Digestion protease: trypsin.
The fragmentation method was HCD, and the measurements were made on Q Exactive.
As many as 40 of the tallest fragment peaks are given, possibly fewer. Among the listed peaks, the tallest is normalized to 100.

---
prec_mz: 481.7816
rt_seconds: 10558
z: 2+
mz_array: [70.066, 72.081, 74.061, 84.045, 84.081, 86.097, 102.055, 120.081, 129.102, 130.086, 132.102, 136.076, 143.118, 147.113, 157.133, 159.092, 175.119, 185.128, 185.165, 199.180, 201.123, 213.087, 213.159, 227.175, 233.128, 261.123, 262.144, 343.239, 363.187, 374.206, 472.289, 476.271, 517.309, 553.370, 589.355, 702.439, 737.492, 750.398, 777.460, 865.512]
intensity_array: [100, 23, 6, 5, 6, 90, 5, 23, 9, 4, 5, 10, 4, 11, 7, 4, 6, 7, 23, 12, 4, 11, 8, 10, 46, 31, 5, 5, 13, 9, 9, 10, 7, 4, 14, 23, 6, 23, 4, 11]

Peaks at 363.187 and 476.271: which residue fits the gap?
Spacing 113.084 -> leucine or isoleucine (L/I), residue mass 113.084.

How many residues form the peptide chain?
Peptide length = 8 residues.

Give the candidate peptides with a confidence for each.
PYILLTDK [99%]

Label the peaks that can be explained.
Imm-P = 70.066, Imm-T = 74.061, Imm-K-NH3 = 84.081, Imm-L/I = 86.097, y1-H2O = 129.102, y1-NH3 = 130.086, Imm-Y = 136.076, y1 = 147.113, internal IL-CO = 199.180, internal IL = 227.175, a2 = 233.128, b2 = 261.123, y3 = 363.187, b3 = 374.206, y4 = 476.271, y5 = 589.355, y6 = 702.439

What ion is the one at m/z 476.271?
The m/z 476.271 peak is y4, meaning the last 4 residues (LTDK), charge 1+.

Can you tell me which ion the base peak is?
The signal at m/z 70.066 corresponds to Imm-P, namely the immonium ion of proline.